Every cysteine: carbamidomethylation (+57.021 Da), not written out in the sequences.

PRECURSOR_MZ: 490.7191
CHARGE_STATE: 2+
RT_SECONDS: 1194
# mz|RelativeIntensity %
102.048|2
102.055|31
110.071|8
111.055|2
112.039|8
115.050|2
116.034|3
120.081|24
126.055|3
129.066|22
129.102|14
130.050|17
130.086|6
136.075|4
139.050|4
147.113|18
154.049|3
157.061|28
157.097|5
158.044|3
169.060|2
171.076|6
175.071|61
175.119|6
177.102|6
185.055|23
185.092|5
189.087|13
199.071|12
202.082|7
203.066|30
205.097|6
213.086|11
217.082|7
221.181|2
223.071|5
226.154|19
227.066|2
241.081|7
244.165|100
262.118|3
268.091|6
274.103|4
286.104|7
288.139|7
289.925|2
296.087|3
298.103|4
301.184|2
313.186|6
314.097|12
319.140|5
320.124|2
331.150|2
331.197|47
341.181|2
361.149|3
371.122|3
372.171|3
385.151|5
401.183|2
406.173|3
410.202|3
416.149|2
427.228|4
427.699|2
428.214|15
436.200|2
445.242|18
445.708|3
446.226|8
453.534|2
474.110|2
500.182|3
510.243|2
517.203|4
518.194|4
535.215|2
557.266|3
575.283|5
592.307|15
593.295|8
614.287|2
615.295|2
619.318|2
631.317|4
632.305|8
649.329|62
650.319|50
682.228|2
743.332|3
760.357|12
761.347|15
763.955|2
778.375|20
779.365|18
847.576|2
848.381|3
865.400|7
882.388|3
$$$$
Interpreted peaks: 147.11 (y1 +K); 244.17 (y2 +P); 331.20 (y3 +S); 445.24 (y4 +N); 592.31 (y5 +F); 649.33 (y6 +G); 778.38 (y7 +E); 865.40 (y8 +S); 203.07 (b2 +DS); 129.10 (y1-18); 130.09 (y1-17); 226.15 (y2-18); 313.19 (y3-18); 427.23 (y4-18); 428.21 (y4-17); 575.28 (y5-17); 631.32 (y6-18); 632.31 (y6-17); 760.36 (y7-18); 761.35 (y7-17); 848.38 (y8-17); 185.06 (b2-18); 314.10 (b3-18); 371.12 (b4-18); 175.07 (a2); 157.10 (SP-28 internal); 177.10 (GF-28 internal); 185.09 (SP internal); 189.09 (SE-28 internal); 199.07 (SE-18 internal); 202.08 (NS internal); 205.10 (GF internal); 217.08 (SE internal); 262.12 (FN internal); 274.10 (SEG internal); 319.14 (GFN internal); 406.17 (GFNS internal); 102.06 (immonium E); 120.08 (immonium F)
Top candidate: DSEGFNSPK
Confidence in the match: 99%
Other contenders: -
Molecular formula: C41H61N11O17; Mass error: -1.1 ppm; Intensity explained: 66%; Bond coverage: 8 of 8

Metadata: Sample conditions: run type: standard. For these spectra the fragmentation method was HCD. These are synthetic peptides, not a digest.